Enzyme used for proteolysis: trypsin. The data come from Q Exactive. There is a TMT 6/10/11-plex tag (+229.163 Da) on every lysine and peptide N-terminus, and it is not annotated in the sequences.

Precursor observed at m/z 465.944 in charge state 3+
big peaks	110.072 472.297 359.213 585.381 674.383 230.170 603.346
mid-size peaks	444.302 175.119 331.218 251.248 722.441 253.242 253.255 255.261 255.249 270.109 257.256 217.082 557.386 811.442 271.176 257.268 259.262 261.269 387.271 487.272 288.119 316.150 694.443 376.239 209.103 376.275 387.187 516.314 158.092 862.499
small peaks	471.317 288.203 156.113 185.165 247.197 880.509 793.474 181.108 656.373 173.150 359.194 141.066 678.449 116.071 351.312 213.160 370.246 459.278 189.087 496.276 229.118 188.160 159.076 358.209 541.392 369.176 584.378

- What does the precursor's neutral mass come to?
  Applying (m/z − 1.00728) × 3 yields 1394.810 Da.

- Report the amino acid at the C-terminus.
  Arginine (R).

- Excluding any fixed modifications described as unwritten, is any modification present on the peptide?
  Negative.

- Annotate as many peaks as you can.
  - 110.072: imm. H
- 141.066: int(AS-H2O)
- 158.092: y1-NH3+
- 159.076: int(AS)
- 175.119: y1+
- 181.108: int(HA-CO)
- 185.165: int(VI-CO)
- 189.087: int(SE-CO)
- 209.103: int(HA)
- 213.160: int(VI)
- 217.082: int(SE)
- 229.118: int(EV)
- 230.170: tag ion
- 270.109: int(ASE-H2O)
- 271.176: y2-NH3+
- 288.119: int(ASE)
- 288.203: y2+
- 316.150: int(SEV)
- 331.218: a1+
- 359.213: b1+
- 370.246: y3-NH3+
- 387.187: int(ASEV)
- 387.271: y3+
- 444.302: a2+
- 472.297: b2+
- 496.276: b7-H2O++
- 516.314: y4+
- 557.386: a3+
- 585.381: b3+
- 603.346: y5+
- 656.373: y6-H2O+
- 674.383: y6+
- 694.443: a4+
- 722.441: b4+
- 793.474: b5+
- 811.442: y7+
- 862.499: b6-H2O+
- 880.509: b6+

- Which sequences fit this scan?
  EILHASEVIR, 0.99

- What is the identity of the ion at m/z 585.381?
  mz=585.381; ion=b3+; description=the first 3 residues (EIL), charge 1+